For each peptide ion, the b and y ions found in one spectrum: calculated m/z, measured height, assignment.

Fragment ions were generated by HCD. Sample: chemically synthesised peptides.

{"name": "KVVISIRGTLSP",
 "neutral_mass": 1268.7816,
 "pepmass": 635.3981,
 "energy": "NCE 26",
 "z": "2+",
 "mzs": [116.071,577.866,1042.625,943.557,1141.694,203.103,830.473,228.171,1154.726,1067.693,440.323,534.350,327.239,527.355],
 "intensities": [100,90,75,44,29,29,28,23,20,19,16,14,14,8],
 "label": ["y1","b11 2+","y10","y9","y11","y2","y8","b2","b11","b10","b4","b10 2+","b3","b5"]}

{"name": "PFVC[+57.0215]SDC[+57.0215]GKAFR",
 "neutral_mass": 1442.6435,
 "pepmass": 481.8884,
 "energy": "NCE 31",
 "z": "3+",
 "mzs": [550.734,600.268,940.431,245.128,673.803,393.224,738.372,1100.461,369.689,578.341,470.719,853.398,175.119,322.187,344.197,521.319,427.203,706.286,289.674,504.228],
 "intensities": [100,63,44,42,37,28,26,25,23,23,22,20,16,10,9,8,8,3,3,2],
 "label": ["y9 2+","y10 2+","y8","b2","y11 2+","y3","y6","y9","y6 2+","y5","y8 2+","y7","y1","y2","b3","y4","y7 2+","b6","y5 2+","b4"]}

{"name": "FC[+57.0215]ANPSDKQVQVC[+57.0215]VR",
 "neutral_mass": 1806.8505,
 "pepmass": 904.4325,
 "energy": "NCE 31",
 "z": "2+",
 "mzs": [1315.679,658.343,308.106,888.472,1016.567,661.345,760.413,715.364,750.883,379.143,434.218,493.186,175.119,830.898,533.286,1500.759,1218.626,1429.722,1131.594,767.842,792.298,1147.520,274.187,1048.452,609.817,920.393,1275.579,590.239,566.301,1374.647,508.787,677.271],
 "intensities": [100,70,64,47,43,37,34,29,29,28,27,26,25,21,20,16,14,14,14,13,8,8,7,6,5,5,3,3,3,3,2,2],
 "label": ["y11","y11 2+","b2","y7","y8","y5","y6","y12 2+","y13 2+","b3","y3","b4","y1","y14 2+","y4","y13","y10","y12","y9","b13 2+","b7","b10","y2","b9","y10 2+","b8","b11","b5","y9 2+","b12","y8 2+","b6"]}

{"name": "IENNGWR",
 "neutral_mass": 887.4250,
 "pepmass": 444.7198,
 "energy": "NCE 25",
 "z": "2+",
 "mzs": [646.306,775.348,243.134,532.263,418.220,175.119,357.177,361.198,388.178,323.656,471.220,528.241],
 "intensities": [100,59,34,11,9,5,2,2,2,1,1,1],
 "label": ["y5","y6","b2","y4","y3","y1","b3","y2","y6 2+","y5 2+","b4","b5"]}

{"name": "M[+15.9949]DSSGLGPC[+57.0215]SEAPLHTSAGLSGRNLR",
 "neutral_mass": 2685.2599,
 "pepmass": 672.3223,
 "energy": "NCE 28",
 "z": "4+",
 "mzs": [694.017,675.009,739.913,263.070,883.469,750.718,779.729,775.432,808.740,493.611,517.290,731.711,839.953,607.239,350.102,634.845,963.484,1040.521,1012.011,566.315,642.659,664.261,494.155,589.315,437.134,423.565,691.387,175.119,560.304],
 "intensities": [100,60,47,27,22,20,20,17,14,13,13,13,11,9,9,8,7,7,6,6,4,4,3,3,3,3,3,2,2],
 "label": ["y20 3+","y19 3+","y14 2+","b2","y17 2+","y22 3+","y23 3+","y15 2+","y24 3+","y14 3+","y15 3+","y21 3+","y16 2+","b6","b3","y12 2+","y18 2+","y20 2+","y19 2+","y11 2+","y18 3+","b7","b5","y17 3+","b4","y12 3+","y13 2+","y1","y16 3+"]}

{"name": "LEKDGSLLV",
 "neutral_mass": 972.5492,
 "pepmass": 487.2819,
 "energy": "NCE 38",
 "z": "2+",
 "mzs": [118.086,231.170,743.393,630.309,486.256,243.134,371.229,731.430,543.277,603.335,856.477,860.472],
 "intensities": [100,56,48,41,33,23,18,12,8,5,3,3],
 "label": ["y1","y2","b7","b6","b4","b2","b3","y7","b5","y6","b8","y8"]}

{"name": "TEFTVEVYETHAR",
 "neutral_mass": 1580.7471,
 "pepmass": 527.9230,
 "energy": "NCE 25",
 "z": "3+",
 "mzs": [676.336,231.098,602.801,776.369,552.278,1004.480,502.743,875.437,613.305,484.263,740.857,438.222,388.688,1103.548,378.166,383.215,246.156,175.119,479.214,707.325,242.635,307.156,1204.596,806.393,578.282,192.111,969.456],
 "intensities": [100,60,30,28,26,15,15,14,12,10,7,6,6,5,5,4,3,2,2,1,1,1,1,1,1,1,1],
 "label": ["y11 2+","b2","y10 2+","y6","y9 2+","y8","y8 2+","y7","y5","y4","y12 2+","y7 2+","y6 2+","y9","b3","y3","y2","y1","b4","b6","y4 2+","y5 2+","y10","b7","b5","y3 2+","b8"]}

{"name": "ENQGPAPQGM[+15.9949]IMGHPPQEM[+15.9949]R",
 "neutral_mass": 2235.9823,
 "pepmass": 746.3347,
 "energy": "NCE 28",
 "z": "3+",
 "mzs": [820.871,933.426,904.916,773.361,708.315,856.389,676.308,772.344,429.173,244.093,679.804,579.255,372.151,322.154,597.263,175.119,387.184],
 "intensities": [100,45,37,27,17,8,7,6,6,6,5,5,5,3,3,2,2],
 "label": ["y14 2+","y17 2+","y16 2+","y6","y12 2+","y15 2+","y5","y13 2+","b4","b2","y11 2+","y4","b3","y2","b6","y1","y6 2+"]}

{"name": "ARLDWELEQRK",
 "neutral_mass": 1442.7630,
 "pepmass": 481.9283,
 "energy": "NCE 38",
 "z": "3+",
 "mzs": [456.257,560.315,642.336,431.272,673.399,771.378,228.146,802.442,147.113,303.214,341.230,337.203,884.462,321.672,280.661,216.140,1013.505,401.725,686.870,494.764],
 "intensities": [100,40,38,32,32,31,8,7,5,4,4,3,2,1,1,1,1,1,1,1],
 "label": ["b4","y4","b5","y3","y5","b6","b2","y6","y1","y2","b3","y5 2+","b7","b5 2+","y4 2+","y3 2+","b8","y6 2+","y10 2+","y7 2+"]}

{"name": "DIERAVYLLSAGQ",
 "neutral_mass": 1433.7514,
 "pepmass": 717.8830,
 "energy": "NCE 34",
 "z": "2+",
 "mzs": [204.098,960.515,147.076,1073.599,847.431,684.367,1231.668,1160.631,362.167,275.135,1288.690,475.251,480.761,424.219,585.299,514.262,580.819,229.118,537.303,588.335,342.687],
 "intensities": [100,77,76,62,60,35,28,28,26,22,19,11,10,9,7,6,4,3,3,2,2],
 "label": ["y2","b8","y1","b9","b7","b6","b11","b10","y4","y3","b12","y5","b8 2+","b7 2+","b5","b4","b10 2+","b2","b9 2+","y6","b6 2+"]}

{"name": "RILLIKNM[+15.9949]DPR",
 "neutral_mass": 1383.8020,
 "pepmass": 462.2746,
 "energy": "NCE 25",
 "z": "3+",
 "mzs": [557.326,272.172,609.445,496.361,737.540,648.277,175.119,383.277,426.295,776.372,534.234,324.642,388.690,499.813,270.192,614.858,387.199,851.583,369.273,501.774,248.684,445.232,267.621],
 "intensities": [100,89,12,6,4,3,3,2,1,1,1,1,1,1,1,1,1,1,1,1,1,1,1],
 "label": ["b9 2+","y2","b5","b4","b6","y5","y1","b3","b7 2+","y6","y4","y5 2+","y6 2+","b8 2+","b2","y10 2+","y3","b7","b6 2+","y8 2+","b4 2+","y7 2+","y4 2+"]}

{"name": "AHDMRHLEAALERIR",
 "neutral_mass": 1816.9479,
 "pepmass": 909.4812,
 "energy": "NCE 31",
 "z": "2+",
 "mzs": [747.920,822.425,828.505,175.119,990.457,444.304,765.883,611.272,1207.691,805.433,1374.658,288.203,455.171,682.399,604.349,209.103],
 "intensities": [100,12,12,11,11,10,9,8,7,6,5,4,3,3,3,2],
 "label": ["y12 2+","b14 2+","y7","y1","b8","y3","b13 2+","b5","y10","y13 2+","b12","y2","b4","y11 2+","y10 2+","b2"]}

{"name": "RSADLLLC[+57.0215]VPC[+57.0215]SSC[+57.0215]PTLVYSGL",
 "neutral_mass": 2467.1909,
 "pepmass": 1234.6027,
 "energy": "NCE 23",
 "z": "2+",
 "mzs": [1028.556,1440.650,1015.497,965.963,769.457,849.472,929.487,1097.029,1619.734,439.219,656.373,1459.703,909.421,538.287,430.204,1539.718,1140.545,276.155,1009.502,1372.671,1930.918,543.289,1285.639,1125.609,810.371,651.371],
 "intensities": [100,54,33,20,17,16,13,13,13,11,11,7,6,6,6,5,5,5,5,4,4,4,4,3,3,2],
 "label": ["b9","y13","b18 2+","b17 2+","b7","y8","b8","b19 2+","b14","y4","b6","b13","b16 2+","y5","b4","y14","b20 2+","y3","y9","b12","b17","b5","b11","b10","b14 2+","y6"]}

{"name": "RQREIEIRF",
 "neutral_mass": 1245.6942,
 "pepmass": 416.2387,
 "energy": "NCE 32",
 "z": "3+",
 "mzs": [406.722,564.314,435.271,166.086,677.398,285.659,221.138,463.264,545.804,806.441,285.167,342.201,322.187,481.775],
 "intensities": [100,64,56,53,34,26,25,23,21,16,14,11,8,4],
 "label": ["b6 2+","y4","y3","y1","y5","b4 2+","b3 2+","b7 2+","y8 2+","y6","b2","b5 2+","y2","y7 2+"]}